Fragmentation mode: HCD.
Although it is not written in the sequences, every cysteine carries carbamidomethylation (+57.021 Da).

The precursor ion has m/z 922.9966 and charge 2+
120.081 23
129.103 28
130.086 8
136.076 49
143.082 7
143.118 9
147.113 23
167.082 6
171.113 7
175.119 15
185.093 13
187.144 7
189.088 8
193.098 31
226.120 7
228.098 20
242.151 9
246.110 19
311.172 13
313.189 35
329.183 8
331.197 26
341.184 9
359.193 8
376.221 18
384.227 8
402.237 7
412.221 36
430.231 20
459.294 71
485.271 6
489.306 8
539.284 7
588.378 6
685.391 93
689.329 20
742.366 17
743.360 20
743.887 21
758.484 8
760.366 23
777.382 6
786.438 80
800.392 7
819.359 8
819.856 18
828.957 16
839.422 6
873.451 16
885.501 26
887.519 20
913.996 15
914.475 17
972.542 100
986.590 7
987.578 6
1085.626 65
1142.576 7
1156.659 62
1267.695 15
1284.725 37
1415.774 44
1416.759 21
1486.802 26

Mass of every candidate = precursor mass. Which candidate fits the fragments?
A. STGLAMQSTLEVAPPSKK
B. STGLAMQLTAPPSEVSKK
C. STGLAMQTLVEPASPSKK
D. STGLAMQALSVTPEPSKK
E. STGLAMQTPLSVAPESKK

Which one? D, STGLAMQALSVTPEPSKK. b and y ions matched in the spectrum: 13 for A, 12 for B, 13 for C, 19 for D and 12 for E.

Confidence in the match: confident
What each peak is: 972.542: y9; 685.391: y6; 786.438: y7; 459.294: y4; 1085.626: y10; 1156.659: y11; 1415.774: y13; 1284.725: y12; 412.221: b5-H2O; 313.189: internal QAL; 129.103: y1-H2O; 1486.802: y14; 331.197: a4; 885.501: y8; 760.366: b8; 147.113: y1; 228.098: b3-H2O; 430.231: b5; 689.329: b7; 246.110: b3; 914.475: precursor-NH3^2+; 742.366: b8-H2O; 873.451: b9; 828.957: y16^2+; 913.996: precursor-H2O^2+; 1267.695: y12-NH3; 185.093: internal PS; 242.151: internal GLA; 143.118: internal GL-CO; 341.184: b4-H2O; 359.193: b4; 189.088: b2; 130.086: y1-NH3; 1142.576: b12-H2O; 402.237: a5; 539.284: internal PEPSK; 171.113: internal GL; 167.082: internal PS-H2O